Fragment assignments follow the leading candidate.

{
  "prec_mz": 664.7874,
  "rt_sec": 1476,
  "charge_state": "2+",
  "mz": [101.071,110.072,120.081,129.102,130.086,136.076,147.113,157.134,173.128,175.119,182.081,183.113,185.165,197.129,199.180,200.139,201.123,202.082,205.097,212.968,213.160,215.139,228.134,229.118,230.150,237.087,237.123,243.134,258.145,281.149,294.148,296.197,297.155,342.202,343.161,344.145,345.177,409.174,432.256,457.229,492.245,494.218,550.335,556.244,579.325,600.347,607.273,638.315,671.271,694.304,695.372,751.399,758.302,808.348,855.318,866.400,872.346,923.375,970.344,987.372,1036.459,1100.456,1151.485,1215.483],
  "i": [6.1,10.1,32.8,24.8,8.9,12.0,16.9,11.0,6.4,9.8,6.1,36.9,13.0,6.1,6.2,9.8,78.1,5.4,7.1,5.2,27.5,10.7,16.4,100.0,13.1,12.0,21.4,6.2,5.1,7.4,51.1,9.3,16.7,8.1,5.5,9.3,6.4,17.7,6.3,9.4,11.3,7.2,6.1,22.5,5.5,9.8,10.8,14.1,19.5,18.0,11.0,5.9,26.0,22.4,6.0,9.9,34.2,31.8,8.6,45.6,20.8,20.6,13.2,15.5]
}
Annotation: 147.113 [y1+ +K] | 294.148 [y2+ +M(+15.99)] | 409.174 [y3+ +D] | 556.244 [y4+ +F] | 671.271 [y5+ +D] | 758.302 [y6+ +S] | 872.346 [y7+ +N] | 987.372 [y8+ +D] | 1100.456 [y9+ +I] | 1215.483 [y10+ +D] | 229.118 [b2+ +LD] | 342.202 [b3+ +I] | 457.229 [b4+ +D] | 129.102 [y1-H2O+] | 130.086 [y1-NH3+] | 230.150 [y2-CH4SO+] | 345.177 [y3-CH4SO+] | 492.245 [y4-CH4SO+] | 607.273 [y5-CH4SO+] | 694.304 [y6-CH4SO+] | 808.348 [y7-CH4SO+] | 855.318 [y7-NH3+] | 923.375 [y8-CH4SO+] | 970.344 [y8-NH3+] | 1036.459 [y9-CH4SO+] | 1151.485 [y10-CH4SO+] | 201.123 [a2+] | 202.082 [int. NS] | 343.161 [int. IDN] | 344.145 [int. DID] | 120.081 [F immonium]
Best match: LDIDNSDFDM(+15.99)K 50%; alternatively LDLDNSDFDM(+15.99)K 50%
These differ only by I and L, which have the same mass.

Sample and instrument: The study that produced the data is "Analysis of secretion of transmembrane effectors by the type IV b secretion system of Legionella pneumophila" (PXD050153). Sample origin: Legionella pneumophila. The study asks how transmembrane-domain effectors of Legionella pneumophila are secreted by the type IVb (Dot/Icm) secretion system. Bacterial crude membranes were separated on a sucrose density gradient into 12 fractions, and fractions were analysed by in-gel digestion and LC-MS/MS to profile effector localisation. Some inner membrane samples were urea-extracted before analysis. The peptides result from digestion with trypsin. Instrument: Q Exactive (fragmentation by HCD).